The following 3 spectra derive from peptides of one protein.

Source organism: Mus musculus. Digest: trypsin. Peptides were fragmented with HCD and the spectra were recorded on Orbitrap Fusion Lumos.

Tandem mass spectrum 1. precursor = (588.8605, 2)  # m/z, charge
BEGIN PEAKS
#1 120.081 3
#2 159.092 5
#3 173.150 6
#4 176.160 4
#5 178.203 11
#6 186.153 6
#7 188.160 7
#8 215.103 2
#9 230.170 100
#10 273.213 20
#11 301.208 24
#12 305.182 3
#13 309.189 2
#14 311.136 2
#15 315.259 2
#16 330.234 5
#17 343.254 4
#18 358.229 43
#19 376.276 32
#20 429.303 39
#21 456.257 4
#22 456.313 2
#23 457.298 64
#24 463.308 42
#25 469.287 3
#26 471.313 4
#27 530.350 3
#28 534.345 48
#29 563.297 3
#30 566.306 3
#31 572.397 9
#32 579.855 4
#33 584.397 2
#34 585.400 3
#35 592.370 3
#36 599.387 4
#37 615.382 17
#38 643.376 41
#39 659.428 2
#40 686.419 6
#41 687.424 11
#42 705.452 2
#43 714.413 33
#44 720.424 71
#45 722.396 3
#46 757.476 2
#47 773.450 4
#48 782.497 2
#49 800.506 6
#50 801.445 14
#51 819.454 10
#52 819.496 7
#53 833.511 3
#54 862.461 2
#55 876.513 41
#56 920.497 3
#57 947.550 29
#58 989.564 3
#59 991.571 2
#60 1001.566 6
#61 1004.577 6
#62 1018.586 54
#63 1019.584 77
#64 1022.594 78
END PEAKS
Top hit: (tmt)-AGVWASK(tmt)
Estimated confidence: 99%
Fragment matches: [(159.092, "imm W"), (230.170, "tag ion"), (273.213, "a1+"), (301.208, "b1+"), (330.234, "a2+"), (358.229, "b2+"), (376.276, "y1+"), (429.303, "a3+"), (457.298, "b3+"), (463.308, "y2+"), (534.345, "y3+"), (579.855, "precursor-H2O++"), (615.382, "a4+"), (643.376, "b4+"), (686.419, "a5+"), (714.413, "b5+"), (720.424, "y4+"), (773.450, "a6+"), (801.445, "b6+"), (819.496, "y5+"), (876.513, "y6+")]

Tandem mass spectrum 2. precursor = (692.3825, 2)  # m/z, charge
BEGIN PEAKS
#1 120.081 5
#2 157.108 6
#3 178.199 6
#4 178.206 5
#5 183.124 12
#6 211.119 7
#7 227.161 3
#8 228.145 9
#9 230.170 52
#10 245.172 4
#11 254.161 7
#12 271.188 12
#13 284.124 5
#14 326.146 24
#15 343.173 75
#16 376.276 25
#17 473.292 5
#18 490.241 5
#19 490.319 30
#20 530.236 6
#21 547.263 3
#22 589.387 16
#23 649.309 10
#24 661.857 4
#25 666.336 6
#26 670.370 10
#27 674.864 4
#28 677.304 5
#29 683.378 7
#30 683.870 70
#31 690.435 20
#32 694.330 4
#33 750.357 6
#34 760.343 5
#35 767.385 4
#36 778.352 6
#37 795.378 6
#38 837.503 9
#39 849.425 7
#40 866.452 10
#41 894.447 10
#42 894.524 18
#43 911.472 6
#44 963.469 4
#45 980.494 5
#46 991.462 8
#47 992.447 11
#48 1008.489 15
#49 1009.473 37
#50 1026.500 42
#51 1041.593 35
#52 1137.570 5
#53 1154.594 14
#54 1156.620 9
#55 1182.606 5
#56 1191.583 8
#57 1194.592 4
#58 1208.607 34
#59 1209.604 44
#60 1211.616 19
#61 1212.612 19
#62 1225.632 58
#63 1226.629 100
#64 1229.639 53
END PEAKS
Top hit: RADFGFTVNK(tmt)
Estimated confidence: 99%
Fragment matches: [(120.081, "imm F"), (211.119, "b2-NH3+"), (228.145, "b2+"), (230.170, "tag ion"), (326.146, "b3-NH3+"), (343.173, "b3+"), (376.276, "y1+"), (473.292, "y2-NH3+"), (490.241, "b4+"), (490.319, "y2+"), (530.236, "b5-NH3+"), (547.263, "b5+"), (589.387, "y3+"), (666.336, "a6+"), (677.304, "b6-NH3+"), (683.378, "precursor-H2O++"), (683.870, "precursor-NH3++"), (690.435, "y4+"), (694.330, "b6+"), (767.385, "a7+"), (778.352, "b7-NH3+"), (795.378, "b7+"), (837.503, "y5+"), (866.452, "a8+"), (894.447, "b8+"), (894.524, "y6+"), (980.494, "a9+"), (991.462, "b9-NH3+"), (1008.489, "b9+"), (1041.593, "y7+"), (1156.620, "y8+")]

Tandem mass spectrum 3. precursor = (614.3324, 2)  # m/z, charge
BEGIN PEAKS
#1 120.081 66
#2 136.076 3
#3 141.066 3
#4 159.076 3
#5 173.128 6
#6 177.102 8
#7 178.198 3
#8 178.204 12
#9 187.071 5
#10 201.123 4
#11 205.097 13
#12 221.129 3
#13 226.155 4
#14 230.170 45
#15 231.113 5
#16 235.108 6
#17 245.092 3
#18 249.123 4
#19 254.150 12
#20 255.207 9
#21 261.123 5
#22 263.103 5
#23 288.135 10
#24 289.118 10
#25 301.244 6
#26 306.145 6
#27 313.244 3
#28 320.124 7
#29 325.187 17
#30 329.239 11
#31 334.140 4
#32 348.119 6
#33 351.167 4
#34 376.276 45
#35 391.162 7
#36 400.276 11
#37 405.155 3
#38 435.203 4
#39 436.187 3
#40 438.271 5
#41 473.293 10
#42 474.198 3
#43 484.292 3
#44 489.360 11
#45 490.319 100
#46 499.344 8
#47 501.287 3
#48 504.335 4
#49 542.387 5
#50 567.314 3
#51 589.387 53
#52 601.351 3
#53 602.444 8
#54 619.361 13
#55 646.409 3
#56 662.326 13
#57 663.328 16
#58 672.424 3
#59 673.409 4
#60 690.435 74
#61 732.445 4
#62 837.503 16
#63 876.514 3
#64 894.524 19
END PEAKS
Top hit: ADFGFTVNK(tmt)
Estimated confidence: 99%
Fragment matches: [(120.081, "imm F"), (159.076, "a2+"), (173.128, "internal TV-CO"), (177.102, "internal FG-CO"), (187.071, "b2+"), (201.123, "internal TV"), (205.097, "internal FG"), (221.129, "internal FT-CO"), (230.170, "tag ion"), (231.113, "internal FT-H2O"), (235.108, "internal DF-CO"), (249.123, "internal FT"), (263.103, "internal DF"), (306.145, "a3+"), (320.124, "internal DFG"), (334.140, "b3+"), (376.276, "y1+"), (391.162, "b4+"), (473.293, "y2-NH3+"), (490.319, "y2+"), (589.387, "y3+"), (672.424, "y4-H2O+"), (673.409, "y4-NH3+"), (690.435, "y4+"), (837.503, "y5+"), (876.514, "y6-H2O+"), (894.524, "y6+")]

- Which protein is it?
  Sarcosine dehydrogenase, mitochondrial (Sardh, Q99LB7).

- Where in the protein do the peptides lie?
  AGVWASK (272-278), RADFGFTVNK (855-864), ADFGFTVNK (856-864).

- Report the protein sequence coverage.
  Coverage = 17/919 residues = 2%.